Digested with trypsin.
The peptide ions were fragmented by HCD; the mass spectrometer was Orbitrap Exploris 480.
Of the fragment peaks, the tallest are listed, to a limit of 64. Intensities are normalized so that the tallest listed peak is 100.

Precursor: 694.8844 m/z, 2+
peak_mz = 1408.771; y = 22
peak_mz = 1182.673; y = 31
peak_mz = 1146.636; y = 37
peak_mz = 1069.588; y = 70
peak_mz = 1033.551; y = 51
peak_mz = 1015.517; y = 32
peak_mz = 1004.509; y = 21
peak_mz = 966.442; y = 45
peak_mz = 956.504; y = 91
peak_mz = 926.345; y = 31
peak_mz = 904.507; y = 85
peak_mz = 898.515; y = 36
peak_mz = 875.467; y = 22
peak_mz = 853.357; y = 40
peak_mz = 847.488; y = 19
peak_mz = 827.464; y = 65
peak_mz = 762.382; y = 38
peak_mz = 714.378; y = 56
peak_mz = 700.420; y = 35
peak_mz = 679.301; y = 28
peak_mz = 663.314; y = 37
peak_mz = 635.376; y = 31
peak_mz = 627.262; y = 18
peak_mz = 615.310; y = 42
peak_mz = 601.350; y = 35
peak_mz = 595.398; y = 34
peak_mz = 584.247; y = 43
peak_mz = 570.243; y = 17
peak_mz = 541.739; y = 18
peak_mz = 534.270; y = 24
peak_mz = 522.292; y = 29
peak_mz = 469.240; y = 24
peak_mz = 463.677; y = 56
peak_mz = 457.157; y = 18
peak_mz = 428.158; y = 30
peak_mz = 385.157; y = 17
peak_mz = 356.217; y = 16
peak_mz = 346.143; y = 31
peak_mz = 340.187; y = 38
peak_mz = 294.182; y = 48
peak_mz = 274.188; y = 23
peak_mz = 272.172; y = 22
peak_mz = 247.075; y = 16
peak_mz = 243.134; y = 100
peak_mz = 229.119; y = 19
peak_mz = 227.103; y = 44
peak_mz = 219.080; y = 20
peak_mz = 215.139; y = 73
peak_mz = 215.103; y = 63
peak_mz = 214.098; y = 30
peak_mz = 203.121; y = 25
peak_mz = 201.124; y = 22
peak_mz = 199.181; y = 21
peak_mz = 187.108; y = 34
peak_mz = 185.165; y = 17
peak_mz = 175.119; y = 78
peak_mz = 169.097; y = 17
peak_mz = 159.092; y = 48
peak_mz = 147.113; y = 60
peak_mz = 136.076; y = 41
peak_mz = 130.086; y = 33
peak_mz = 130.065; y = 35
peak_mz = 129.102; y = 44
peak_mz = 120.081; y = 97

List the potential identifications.
1. LELEGFVVMVPR, probability 0.99

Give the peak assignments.
120.081 [F immonium] | 175.119 [y1] | 215.139 [a2] | 243.134 [b2] | 272.172 [y2] | 356.217 [b3] | 601.350 [y5] | 700.420 [y6] | 847.488 [y7] | 904.507 [y8] | 1033.551 [y9] | 1146.636 [y10]

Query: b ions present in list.
b2 and b3.

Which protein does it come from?
FCD domain-containing protein (GQ588_01130, A0A857DFT6), residues 62 to 73.

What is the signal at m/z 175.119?
The annotation at m/z 175.119 is y1, which stands for the last residue (R), charge 1+.